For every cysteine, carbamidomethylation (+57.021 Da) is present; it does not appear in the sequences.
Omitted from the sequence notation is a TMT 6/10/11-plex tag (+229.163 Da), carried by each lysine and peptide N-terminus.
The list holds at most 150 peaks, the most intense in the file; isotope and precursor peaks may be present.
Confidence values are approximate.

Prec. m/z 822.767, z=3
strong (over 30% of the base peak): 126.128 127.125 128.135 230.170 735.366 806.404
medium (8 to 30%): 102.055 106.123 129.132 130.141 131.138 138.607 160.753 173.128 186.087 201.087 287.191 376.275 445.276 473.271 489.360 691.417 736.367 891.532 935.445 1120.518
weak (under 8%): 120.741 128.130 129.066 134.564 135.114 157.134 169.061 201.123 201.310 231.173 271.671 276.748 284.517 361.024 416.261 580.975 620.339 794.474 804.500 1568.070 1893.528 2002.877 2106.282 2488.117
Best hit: GWFDAEGQALDGVSISDLK
Match probability: 99%
Other candidates: none close
Formula: C105[13C]8H174N24[15N]2O35
Calculated monoisotopic mass: 2465.2844 Da
Bond coverage: 12 of 18
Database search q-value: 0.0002
Measured neutral mass: 2465.279 Da
Residues the ladder does not order: G7-Q8, A9-V13, S16-D17
Assigned peaks: 102.055 -> imm E, 126.128 -> tag reporter, 127.125 -> tag reporter, 128.130 -> tag reporter, 128.135 -> tag reporter, 129.132 -> tag reporter, 130.141 -> tag reporter, 131.138 -> tag reporter, 173.128 -> internal SI-CO, 186.087 -> internal GQ, 201.087 -> internal AE, 201.123 -> internal SI, 230.170 -> cleaved tag, 231.173 -> cleaved tag isotope, 287.191 -> b1, 376.275 -> y1, 445.276 -> a2, 473.271 -> b2, 489.360 -> y2, 620.339 -> b3, 691.417 -> y4, 735.366 -> b4, 736.367 -> b4 isotope, 804.500 -> y5, 806.404 -> b5, 891.532 -> y6, 935.445 -> b6, 1120.518 -> b8

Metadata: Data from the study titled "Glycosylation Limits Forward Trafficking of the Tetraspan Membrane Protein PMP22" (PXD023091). Taxonomy: Homo sapiens. Sample details: strain: HEK293; material: cell lysate; treatment: anti-myc co-immunoprecipitation (PMP22 bait); extract: anti-myc immunoprecipitate; method: TMT 6-plex, MudPIT LC-MS/MS. enzyme=trypsin. Fragmentation used: HCD.